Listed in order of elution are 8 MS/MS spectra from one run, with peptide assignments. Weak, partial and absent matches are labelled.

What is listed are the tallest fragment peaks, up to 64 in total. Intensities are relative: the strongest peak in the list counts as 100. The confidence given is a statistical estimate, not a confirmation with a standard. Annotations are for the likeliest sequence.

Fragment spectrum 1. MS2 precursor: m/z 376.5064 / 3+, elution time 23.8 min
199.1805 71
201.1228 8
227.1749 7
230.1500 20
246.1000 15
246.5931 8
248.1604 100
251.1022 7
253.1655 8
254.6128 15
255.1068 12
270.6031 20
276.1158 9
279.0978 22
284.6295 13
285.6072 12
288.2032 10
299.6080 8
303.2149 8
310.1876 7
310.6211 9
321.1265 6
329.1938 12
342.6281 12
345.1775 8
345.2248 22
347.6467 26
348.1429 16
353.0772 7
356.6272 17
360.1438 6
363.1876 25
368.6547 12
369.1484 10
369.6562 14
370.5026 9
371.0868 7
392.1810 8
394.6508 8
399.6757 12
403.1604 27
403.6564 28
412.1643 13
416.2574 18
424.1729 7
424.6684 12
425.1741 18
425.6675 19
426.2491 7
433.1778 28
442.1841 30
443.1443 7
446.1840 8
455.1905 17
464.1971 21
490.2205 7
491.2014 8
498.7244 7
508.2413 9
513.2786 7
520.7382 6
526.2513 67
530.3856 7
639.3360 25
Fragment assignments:
345.2248: y3
464.1971: y8++
416.2574: y4
455.1905: y8-H2O++
399.6757: y7++
288.2032: y2
370.5026: precursor-H2O+++
201.1228: b2
513.2786: y5-NH3
520.7382: y9++
Proposed peptide: SLETENAGLR and a calcium ion in place of two protons (+37.947 Da), position not fixed by the fragments
How sure: low

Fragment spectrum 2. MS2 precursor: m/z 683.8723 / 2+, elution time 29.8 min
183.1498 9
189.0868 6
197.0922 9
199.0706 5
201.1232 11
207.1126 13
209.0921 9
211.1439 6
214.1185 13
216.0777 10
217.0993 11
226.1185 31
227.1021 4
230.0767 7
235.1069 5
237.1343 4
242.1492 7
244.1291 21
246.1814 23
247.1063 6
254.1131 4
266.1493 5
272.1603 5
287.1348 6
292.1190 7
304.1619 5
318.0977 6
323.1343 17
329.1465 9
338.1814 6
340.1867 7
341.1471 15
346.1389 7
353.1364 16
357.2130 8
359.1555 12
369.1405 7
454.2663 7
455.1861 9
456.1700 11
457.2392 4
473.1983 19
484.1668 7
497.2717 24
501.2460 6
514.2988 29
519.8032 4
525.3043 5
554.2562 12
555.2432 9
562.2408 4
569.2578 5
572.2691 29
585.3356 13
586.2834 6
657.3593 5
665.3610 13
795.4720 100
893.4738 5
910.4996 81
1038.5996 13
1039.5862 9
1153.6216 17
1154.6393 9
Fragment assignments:
795.4720: y7
910.4996: y8
514.2988: y4
572.2691: b5
497.2717: y4-NH3
244.1291: internal N[+0.9840]K
473.1983: internal NN[+0.9840]KD
1153.6216: y10
665.3610: y6-NH3
585.3356: y5
1038.5996: y9
214.1185: b2
554.2562: b5-H2O
359.1555: internal N[+0.9840]KD
329.1465: b3
555.2432: b5-NH3
197.0922: b2-NH3
183.1498: internal LP-CO
357.2130: internal KDL
340.1867: internal PIE
230.0767: internal NN[+0.9840]
454.2663: internal KDLP
211.1439: internal LP
287.1348: y2-NH3
893.4738: y8-NH3
304.1619: y2
266.1493: internal PAP
519.8032: y9++
457.2392: b4
Proposed peptide: VNN[+0.9840]KDLPAPIER
How sure: high
Calculated mass: 1365.7252 Da
Precursor mass error: +3.5 ppm
Intensity explained: 61%
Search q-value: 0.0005

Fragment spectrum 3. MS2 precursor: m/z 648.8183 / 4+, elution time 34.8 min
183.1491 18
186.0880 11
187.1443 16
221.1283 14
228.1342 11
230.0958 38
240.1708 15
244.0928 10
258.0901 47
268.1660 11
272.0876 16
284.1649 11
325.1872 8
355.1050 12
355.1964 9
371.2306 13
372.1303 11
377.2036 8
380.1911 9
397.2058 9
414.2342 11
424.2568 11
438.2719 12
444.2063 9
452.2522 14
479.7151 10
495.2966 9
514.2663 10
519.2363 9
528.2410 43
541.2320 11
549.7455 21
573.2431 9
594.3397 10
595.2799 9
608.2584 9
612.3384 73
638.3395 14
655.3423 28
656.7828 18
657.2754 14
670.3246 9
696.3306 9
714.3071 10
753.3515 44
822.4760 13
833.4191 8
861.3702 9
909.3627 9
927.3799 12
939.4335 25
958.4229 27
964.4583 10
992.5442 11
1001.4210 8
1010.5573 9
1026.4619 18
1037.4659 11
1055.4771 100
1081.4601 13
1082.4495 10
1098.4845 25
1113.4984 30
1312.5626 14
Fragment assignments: nothing assigned
Proposed peptide: unidentified

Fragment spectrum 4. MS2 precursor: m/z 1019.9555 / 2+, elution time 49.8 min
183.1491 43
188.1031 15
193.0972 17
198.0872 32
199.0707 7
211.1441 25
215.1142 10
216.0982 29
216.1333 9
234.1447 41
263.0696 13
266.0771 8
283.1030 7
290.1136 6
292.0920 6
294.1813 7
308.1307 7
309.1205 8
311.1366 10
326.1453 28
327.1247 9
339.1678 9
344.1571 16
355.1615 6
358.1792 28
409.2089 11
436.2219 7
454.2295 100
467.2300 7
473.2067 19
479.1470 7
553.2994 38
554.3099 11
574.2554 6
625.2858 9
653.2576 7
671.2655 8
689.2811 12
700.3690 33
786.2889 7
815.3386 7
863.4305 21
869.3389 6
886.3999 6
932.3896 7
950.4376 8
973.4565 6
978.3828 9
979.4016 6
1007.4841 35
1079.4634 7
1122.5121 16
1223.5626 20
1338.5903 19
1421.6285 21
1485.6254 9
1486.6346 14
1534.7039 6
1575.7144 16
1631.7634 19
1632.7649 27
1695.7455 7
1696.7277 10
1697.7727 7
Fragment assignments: nothing assigned
Proposed peptide: none found

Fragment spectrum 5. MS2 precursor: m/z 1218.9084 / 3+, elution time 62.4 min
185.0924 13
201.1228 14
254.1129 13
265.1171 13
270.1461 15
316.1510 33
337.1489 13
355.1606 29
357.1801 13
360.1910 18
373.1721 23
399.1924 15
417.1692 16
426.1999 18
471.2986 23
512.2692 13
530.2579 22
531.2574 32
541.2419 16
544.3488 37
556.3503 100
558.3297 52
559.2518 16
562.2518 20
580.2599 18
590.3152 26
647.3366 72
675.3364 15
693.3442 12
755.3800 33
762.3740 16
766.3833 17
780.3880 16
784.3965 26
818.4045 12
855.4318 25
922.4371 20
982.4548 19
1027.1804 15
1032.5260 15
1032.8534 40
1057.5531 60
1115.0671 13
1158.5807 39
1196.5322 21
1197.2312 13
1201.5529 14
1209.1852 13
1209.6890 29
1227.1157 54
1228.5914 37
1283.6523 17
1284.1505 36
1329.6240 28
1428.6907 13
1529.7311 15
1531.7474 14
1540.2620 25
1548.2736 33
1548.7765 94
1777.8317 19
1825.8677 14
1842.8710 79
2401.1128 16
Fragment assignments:
1777.8317: y16
780.3880: b14++
357.1801: b3
Proposed peptide: VQEAQKSQTEEITSTTDSVYTGGTEVM[+15.9949]VPSFC[+57.0215]K as its M+1 isotope
How sure: low

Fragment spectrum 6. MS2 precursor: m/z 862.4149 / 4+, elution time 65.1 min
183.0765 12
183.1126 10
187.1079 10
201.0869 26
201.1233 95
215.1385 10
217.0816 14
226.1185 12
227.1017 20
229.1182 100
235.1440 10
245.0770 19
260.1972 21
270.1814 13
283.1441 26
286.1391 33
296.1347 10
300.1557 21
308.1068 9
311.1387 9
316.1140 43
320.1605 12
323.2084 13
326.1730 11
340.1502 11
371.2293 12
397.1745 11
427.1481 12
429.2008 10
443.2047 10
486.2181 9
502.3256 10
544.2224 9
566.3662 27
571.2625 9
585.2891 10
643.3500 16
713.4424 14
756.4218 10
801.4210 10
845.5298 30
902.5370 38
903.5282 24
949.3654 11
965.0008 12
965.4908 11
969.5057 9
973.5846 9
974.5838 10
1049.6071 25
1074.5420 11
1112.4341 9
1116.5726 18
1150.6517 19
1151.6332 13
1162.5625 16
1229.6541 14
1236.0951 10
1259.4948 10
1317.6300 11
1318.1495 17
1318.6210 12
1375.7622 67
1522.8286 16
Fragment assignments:
229.1182: b2
201.1233: a2
1375.7622: y13
316.1140: internal AED
902.5370: y9
286.1391: internal DLG
201.0869: internal EA
1049.6071: y10
300.1557: b3
260.1972: y2
1150.6517: y11
245.0770: internal ED
1522.8286: y14
217.0816: internal ED-CO
270.1814: internal LGV
371.2293: y3-H2O
320.1605: internal GVY
965.0008: y18-NH3++
226.1185: internal PQ
183.0765: internal EA-H2O
1074.5420: y19++
1317.6300: y22++
1236.0951: y21++
502.3256: y4
443.2047: internal GTHF
296.1347: internal GTH
429.2008: b4
544.2224: b5
Proposed peptide: VEAEDLGVYYC[+57.0215]W[+15.9949]QGTHFPQTFGGGTKLEIK
How sure: very low

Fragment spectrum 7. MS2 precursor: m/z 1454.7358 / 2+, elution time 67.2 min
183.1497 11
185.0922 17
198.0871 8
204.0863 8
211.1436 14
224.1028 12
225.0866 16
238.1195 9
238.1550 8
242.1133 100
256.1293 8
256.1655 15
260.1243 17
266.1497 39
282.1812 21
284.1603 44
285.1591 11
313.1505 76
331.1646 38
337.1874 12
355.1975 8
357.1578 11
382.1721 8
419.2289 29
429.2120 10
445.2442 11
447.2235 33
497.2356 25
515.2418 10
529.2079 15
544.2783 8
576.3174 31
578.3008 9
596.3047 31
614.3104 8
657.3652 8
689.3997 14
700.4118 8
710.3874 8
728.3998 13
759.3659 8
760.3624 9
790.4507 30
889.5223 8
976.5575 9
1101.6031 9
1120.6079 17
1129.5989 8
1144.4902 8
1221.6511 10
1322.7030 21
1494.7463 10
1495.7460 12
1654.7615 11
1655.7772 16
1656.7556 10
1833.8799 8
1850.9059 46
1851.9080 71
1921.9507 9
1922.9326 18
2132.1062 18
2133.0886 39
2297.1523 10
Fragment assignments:
242.1133: b2-H2O
313.1505: b3-H2O
1851.9080: y18 13C
1850.9059: y18
284.1603: internal PSV
266.1497: internal PSV-H2O
331.1646: b3
447.2235: internal PSVY
596.3047: b6-H2O
576.3174: y5
790.4507: y7
497.2356: b5-H2O
282.1812: internal PLA
1322.7030: y13
2132.1062: y21
185.0922: internal PS
1120.6079: y11
260.1243: b2
1655.7772: y16 13C
529.2079: internal PVC[+57.0215]GD
689.3997: y6
211.1436: internal PL
1495.7460: y15 13C
445.2442: internal YPLA
183.1497: internal PL-CO
1654.7615: y16
357.1578: internal PVC[+57.0215]
1221.6511: y12
515.2418: b5
1494.7463: y15
1921.9507: y19
238.1195: internal APS-H2O
976.5575: y9
614.3104: b6
759.3659: b7-H2O
657.3652: internal PSVYPL
889.5223: y8
256.1293: internal APS
355.1975: internal APSV
1833.8799: y18-NH3
544.2783: internal PSVYP
Proposed peptide: [+57.0215]-TTAPSVYPLAPVC[+57.0215]GDTTGSSVTLGC[+57.0215]LVK
How sure: medium

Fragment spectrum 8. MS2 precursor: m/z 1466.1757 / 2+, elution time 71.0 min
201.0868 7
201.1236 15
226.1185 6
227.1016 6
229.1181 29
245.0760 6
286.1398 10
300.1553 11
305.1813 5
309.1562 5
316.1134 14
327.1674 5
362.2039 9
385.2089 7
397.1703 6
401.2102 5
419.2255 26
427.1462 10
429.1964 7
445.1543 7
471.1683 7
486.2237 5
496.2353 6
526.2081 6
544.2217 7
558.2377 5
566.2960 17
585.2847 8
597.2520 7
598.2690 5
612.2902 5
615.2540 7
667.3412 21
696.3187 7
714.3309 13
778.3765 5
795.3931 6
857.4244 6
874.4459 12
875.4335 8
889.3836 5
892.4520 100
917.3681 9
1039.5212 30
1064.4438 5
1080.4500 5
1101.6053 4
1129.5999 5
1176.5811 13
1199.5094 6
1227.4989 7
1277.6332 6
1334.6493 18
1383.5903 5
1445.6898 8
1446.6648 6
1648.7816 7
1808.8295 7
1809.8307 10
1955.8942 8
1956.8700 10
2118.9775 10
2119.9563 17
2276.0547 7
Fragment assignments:
229.1181: b2
419.2255: y5
667.3412: y7
566.2960: y6
201.1236: a2
316.1134: internal AED
714.3309: b7
300.1553: b3
286.1398: internal DLG
362.2039: y4
445.1543: internal EAED
471.1683: internal YC[+57.0215]F
544.2217: b5
696.3187: b7-H2O
385.2089: internal DLGV
429.1964: b4
795.3931: b8-H2O
305.1813: y3
1383.5903: b25-NH3++
401.2102: y5-H2O
Proposed peptide: VEAEDLGVYYC[+57.0215]FQGSHFPYTFGGGTK as its M+2 isotope
How sure: fairly high
Calculated mass: 2928.3065 Da
Intensity explained: 34%
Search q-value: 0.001

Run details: The proteins were cleaved with trypsin. MS2 spectra: HCD, acquired on Q Exactive.